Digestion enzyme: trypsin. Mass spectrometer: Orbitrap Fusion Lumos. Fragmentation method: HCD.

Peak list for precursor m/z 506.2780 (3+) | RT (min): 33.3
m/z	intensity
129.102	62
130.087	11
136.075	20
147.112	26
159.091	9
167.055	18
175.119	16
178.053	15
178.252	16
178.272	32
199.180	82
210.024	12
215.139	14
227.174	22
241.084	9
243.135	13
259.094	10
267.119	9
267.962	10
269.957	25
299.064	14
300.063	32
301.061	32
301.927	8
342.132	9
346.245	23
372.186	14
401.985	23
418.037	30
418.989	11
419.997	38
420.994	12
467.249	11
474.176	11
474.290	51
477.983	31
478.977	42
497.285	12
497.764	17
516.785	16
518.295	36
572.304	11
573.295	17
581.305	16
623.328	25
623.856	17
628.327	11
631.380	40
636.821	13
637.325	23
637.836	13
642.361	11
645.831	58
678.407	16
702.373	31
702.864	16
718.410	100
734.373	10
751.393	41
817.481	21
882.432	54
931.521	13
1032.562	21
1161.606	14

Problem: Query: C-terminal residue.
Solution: Lysine, i.e. K.

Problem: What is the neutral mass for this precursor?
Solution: The m/z less the proton mass (1.00728), all multiplied by 3, is 1515.812 Da.

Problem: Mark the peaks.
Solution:
129.10 y1-H2O
130.09 y1-NH3
147.11 y1
199.18 a2
227.17 b2
346.25 y3
372.19 int(GDKA)
467.25 b4-H2O
516.79 y10++
518.30 y5
572.30 y11-H2O++
581.31 y11++
631.38 y6
636.82 y12-H2O++
637.33 y12-NH3++
645.83 y12++
702.37 y13++
718.41 y7
817.48 y8
931.52 y9
1032.56 y10
1161.61 y11

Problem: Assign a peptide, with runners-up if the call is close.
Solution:
1) ILEETNVSLGDKAK [near certain]